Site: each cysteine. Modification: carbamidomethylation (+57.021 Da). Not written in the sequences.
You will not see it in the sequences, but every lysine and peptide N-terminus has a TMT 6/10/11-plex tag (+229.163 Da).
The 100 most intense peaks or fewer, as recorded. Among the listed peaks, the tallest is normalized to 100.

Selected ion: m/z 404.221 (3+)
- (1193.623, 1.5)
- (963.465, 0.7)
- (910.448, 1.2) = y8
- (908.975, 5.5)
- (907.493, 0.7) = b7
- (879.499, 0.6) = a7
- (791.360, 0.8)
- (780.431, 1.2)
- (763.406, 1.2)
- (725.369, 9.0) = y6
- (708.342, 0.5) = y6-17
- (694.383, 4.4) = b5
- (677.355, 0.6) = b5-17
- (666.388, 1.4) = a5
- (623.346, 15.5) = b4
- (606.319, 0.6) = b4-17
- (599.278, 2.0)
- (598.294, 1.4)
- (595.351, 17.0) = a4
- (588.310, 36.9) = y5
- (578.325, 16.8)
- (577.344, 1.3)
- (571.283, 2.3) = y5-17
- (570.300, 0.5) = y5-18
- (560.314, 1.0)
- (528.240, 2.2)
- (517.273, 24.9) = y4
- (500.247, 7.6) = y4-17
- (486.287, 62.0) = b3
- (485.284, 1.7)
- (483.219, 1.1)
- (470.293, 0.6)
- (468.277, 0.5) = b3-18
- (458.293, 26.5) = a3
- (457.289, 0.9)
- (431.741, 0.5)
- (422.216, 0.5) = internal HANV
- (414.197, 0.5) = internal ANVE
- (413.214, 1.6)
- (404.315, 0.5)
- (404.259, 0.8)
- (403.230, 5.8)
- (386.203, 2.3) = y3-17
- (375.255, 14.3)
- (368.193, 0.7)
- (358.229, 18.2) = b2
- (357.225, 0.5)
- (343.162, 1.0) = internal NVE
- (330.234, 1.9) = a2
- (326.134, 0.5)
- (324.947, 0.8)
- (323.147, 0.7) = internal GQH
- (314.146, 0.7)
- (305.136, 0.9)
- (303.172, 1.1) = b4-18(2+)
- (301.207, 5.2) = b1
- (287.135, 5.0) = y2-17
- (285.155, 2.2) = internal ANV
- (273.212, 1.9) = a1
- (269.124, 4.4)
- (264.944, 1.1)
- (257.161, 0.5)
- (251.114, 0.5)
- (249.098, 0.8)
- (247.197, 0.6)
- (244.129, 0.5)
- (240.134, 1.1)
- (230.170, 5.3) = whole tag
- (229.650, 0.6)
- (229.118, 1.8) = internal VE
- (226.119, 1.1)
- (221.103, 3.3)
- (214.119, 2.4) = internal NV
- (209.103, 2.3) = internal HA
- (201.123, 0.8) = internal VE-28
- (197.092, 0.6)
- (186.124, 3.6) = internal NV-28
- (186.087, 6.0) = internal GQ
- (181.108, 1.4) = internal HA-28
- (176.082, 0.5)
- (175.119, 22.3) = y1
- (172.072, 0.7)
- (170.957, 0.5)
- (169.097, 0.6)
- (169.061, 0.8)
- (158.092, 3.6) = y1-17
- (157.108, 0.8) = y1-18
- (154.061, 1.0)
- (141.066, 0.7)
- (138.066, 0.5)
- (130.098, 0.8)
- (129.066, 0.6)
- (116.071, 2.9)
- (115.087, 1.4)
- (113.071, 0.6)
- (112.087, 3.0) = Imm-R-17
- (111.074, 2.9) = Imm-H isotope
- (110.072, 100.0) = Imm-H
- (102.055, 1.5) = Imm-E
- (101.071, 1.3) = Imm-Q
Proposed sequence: AGQHANVER, secure, 99%
Chemical formula: C47[13C]4H84N17[15N]O16; Share of listed intensity explained: 81%; Backbone bonds with an ion: 7 of 8

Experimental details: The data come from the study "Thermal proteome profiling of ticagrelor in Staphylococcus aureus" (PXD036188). Source organism: Staphylococcus aureus. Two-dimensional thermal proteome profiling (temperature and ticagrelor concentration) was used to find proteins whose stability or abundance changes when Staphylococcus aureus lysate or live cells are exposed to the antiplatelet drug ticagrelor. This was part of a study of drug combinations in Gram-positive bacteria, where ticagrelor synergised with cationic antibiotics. Cells or lysate treated with ticagrelor doses, heated across a temperature range; soluble protein collected, processed by modified SP3, trypsin-digested, TMT-labelled, analysed by shotgun LC-MS/MS on a Q Exactive Orbitrap. The sample: tmt mix: ticagrelor doses and temperatures (2D thermal proteome profiling). Proteins were proteolysed with trypsin. MS instrument: Q Exactive.